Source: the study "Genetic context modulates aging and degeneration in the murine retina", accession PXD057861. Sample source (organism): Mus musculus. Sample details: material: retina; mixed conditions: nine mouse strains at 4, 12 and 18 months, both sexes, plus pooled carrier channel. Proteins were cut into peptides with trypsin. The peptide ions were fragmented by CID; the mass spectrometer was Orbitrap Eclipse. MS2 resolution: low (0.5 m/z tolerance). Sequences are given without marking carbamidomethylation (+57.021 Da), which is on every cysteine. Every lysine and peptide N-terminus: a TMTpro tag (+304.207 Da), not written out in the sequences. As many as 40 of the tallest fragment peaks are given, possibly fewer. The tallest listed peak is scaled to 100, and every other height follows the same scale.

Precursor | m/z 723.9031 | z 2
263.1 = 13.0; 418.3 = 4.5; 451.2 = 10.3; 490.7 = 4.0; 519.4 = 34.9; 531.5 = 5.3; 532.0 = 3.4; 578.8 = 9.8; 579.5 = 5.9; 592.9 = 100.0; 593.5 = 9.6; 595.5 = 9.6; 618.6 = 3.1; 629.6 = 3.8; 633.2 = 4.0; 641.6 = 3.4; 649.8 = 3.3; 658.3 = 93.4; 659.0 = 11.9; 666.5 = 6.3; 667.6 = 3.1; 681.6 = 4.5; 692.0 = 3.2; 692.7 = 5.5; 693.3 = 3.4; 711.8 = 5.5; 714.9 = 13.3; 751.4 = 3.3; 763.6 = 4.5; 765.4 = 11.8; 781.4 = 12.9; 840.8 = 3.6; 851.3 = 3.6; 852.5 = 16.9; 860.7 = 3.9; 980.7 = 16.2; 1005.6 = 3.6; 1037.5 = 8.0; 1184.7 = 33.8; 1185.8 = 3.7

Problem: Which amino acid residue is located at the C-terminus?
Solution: Leucine or isoleucine, i.e. L/I.

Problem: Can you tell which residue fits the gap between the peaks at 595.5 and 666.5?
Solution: The step is 71.0; alanine (A) has residue mass 71.0 and matches it.

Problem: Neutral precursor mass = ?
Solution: It is 1445.792 Da, since (m/z − 1.00728) × 2 gives that value.

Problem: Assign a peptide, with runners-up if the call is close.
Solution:
1. IISYAQGFML (confident, 99%)

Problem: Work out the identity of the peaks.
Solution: 263.1 = y2; 595.5 = y5; 666.5 = y6; 418.3 = b1; 531.5 = b2; 618.6 = b3; 781.4 = b4; 852.5 = b5; 980.7 = b6; 1037.5 = b7; 1184.7 = b8; 763.6 = b4-H2O; 714.9 = p-H2O++; 667.6 = y6 M+1; 1185.8 = b8 M+1

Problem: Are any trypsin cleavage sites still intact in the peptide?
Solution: No missed cleavages.

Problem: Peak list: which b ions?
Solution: b1, b2, b3, b4, b5, b6, b7 and b8.